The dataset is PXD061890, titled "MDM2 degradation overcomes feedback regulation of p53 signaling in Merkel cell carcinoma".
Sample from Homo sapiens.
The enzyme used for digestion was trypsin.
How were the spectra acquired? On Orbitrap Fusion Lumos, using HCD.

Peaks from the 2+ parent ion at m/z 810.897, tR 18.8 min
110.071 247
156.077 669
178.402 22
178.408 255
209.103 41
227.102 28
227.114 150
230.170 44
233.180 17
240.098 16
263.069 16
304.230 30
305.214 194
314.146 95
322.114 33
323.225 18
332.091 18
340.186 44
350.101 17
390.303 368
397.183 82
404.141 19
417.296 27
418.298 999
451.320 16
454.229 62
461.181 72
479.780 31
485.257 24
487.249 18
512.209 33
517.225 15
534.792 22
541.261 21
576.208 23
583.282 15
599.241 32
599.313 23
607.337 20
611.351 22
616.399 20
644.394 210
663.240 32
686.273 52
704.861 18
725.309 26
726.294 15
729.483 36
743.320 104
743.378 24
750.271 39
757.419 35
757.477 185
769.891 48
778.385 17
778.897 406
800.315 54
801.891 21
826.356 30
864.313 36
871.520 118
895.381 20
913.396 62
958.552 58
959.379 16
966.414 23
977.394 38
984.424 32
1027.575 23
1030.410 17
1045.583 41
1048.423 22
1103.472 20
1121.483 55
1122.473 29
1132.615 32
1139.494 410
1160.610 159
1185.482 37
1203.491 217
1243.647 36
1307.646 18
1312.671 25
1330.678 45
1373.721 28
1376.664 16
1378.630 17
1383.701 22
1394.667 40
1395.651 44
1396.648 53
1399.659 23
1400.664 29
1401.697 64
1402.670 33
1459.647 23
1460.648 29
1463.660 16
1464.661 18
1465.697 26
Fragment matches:
156.077  y1
227.114  y2
314.146  y3
461.181  y4
576.208  y5
663.240  y6
750.271  y7
864.313  y8
977.394  y9
1203.491  y11
418.298  b1
644.394  b3
757.477  b4
871.520  b5
958.552  b6
1045.583  b7
1160.610  b8
1307.646  b9
1394.667  b10
209.103  y2-18
397.183  y4-64
512.209  y5-64
599.241  y6-64
686.273  y7-64
800.315  y8-64
913.396  y9-64
959.379  y9-18
1139.494  y11-64
1185.482  y11-18
1027.575  b7-18
1243.647  b9-64
1330.678  b10-64
1376.664  b10-18
390.303  a1
616.399  a3
729.483  a4
1132.615  a8
778.897  prec-64^2+
801.891  prec-18^2+
227.102  int(PE)
263.069  int(DM[Oxidation])
332.091  int(SDM[Oxidation]-18)
340.186  int(PEI)
350.101  int(SDM[Oxidation])
404.141  int(NSSD)
454.229  int(PEIN)
541.261  int(PEINS)
110.071  imm. H
305.214  whole tag
Peptide matches:
- [TMTpro]-IPEINSSDM[Oxidation]SAH - 0.99
Chemical formula: C61[13C]7H110N16[15N]2O25S | Calculated mass: 1619.7786 Da | Intensity explained: 77% | Backbone bonds with an ion: 10 of 11 | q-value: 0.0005 | Neutral mass: 1619.779 Da | Stretches of unproven order: P2-E3